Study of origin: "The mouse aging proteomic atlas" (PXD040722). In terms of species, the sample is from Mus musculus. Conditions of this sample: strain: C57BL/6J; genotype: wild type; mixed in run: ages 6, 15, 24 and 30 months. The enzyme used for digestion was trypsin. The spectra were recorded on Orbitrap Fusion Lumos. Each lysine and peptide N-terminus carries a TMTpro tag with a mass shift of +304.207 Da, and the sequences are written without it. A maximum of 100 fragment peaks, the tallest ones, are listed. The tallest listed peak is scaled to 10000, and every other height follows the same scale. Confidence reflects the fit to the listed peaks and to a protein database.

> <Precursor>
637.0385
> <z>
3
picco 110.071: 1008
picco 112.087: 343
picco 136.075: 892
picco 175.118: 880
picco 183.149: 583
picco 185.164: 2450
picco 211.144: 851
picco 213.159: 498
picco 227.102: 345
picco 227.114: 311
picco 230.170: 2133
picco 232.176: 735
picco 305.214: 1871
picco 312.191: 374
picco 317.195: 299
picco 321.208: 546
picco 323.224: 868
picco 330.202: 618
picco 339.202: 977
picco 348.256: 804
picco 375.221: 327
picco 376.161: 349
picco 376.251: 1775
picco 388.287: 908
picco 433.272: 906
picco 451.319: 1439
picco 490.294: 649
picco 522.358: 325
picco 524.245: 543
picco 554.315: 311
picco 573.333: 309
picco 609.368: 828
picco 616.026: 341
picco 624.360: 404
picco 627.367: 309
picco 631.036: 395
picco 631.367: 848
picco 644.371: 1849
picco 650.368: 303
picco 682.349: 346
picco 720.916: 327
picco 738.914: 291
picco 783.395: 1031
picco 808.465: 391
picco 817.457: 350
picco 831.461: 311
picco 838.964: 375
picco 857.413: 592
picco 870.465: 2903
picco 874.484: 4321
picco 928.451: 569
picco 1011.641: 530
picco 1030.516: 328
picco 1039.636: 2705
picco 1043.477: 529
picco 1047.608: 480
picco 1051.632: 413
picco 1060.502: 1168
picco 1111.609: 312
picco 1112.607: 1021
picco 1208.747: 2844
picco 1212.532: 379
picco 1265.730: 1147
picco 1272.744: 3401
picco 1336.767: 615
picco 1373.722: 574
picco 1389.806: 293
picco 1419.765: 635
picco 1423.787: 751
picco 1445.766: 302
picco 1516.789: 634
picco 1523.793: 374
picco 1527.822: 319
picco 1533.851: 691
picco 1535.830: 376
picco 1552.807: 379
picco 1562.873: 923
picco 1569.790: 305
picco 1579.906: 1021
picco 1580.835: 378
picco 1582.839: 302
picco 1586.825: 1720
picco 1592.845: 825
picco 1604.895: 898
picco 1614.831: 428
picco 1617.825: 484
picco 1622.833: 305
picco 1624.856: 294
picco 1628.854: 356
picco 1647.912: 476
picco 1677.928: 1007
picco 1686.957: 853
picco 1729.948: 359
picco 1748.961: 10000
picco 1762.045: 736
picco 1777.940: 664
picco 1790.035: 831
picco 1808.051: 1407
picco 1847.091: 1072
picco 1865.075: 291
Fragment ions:
330.202	y3 +PLT
573.333	y5 +SR
644.371	y6 +A
870.465	y8 +PE
1389.806	y10 +SK
738.914	y11^2 +S
1533.851	y12 +G
376.251	b1 +A
433.272	b2 +G
1039.636	b5 +SSK
1265.730	b7 +PE
1336.767	b8 +A
1423.787	b9 +S
1579.906	b10 +R
1790.035	b12 +PL
312.191	y3-H2O
624.360	b7-H2O^2
1562.873	b10-NH3
348.256	a1
1011.641	a5
1762.045	a12
631.036	p-H2O^3
112.087	immonium R-NH3
305.214	cleaved tag
631.367	p-H2O^3 iso1
Top hit: AGSSKPEASRPLT - very high, 99%
Modifications: only the fixed ones
Theoretical neutral mass: 1908.0926 Da
Cleavages seen: 9 of 12
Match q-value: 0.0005
Protein: NADH dehydrogenase (Ubiquinone) flavoprotein 3 (Ndufv3, Q91WP8)
Species: Mus musculus
Termini: one end was not made by the enzyme
Residues whose order the peaks leave open: S4-K5, P6-E7, P11-L12